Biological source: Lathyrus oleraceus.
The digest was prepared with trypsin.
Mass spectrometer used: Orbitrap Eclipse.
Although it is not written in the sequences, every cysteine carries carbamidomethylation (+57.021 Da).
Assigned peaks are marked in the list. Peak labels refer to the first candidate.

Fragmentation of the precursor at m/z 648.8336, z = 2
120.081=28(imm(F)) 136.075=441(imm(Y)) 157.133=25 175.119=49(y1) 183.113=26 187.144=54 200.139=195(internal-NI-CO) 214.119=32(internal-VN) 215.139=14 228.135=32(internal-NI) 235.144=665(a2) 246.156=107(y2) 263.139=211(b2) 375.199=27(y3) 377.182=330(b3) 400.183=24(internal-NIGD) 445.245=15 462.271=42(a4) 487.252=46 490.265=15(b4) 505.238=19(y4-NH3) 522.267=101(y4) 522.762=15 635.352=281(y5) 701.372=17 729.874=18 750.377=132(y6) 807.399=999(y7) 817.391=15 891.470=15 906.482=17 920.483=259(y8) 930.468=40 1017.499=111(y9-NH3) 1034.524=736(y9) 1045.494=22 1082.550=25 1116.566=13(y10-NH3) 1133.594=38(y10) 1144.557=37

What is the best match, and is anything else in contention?
YVNIGDIFEAR
Reliability: secure, 99%